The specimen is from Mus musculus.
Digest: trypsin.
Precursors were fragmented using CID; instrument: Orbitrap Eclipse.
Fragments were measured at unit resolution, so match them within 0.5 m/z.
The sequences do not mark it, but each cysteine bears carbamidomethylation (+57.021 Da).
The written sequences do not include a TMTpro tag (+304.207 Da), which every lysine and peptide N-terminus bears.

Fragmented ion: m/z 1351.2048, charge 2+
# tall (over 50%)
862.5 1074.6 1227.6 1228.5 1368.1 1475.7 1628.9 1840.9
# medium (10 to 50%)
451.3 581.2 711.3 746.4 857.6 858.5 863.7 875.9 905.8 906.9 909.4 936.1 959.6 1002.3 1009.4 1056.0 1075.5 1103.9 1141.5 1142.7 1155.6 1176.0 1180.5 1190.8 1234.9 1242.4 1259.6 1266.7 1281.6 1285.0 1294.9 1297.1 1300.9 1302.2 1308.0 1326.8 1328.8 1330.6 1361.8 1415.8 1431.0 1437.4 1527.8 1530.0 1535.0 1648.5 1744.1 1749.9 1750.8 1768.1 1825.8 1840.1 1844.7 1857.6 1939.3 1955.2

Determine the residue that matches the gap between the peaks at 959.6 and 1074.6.
They sit 115.0 apart, and that matches aspartate (D) (residue mass 115.0).

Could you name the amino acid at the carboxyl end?
That is lysine (K).

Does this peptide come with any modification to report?
The answer is no.

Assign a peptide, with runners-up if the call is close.
GGNVLITDTWISMGQEDEK
How sure: 0.99

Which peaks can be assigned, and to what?
b8 1074.6
y8 1227.6
b6 858.5
y13-18 1825.8
b14+i 1750.8
b8+i 1075.5
y6 1009.4
y1 451.3
b14 1749.9
b10 1361.8
b7 959.6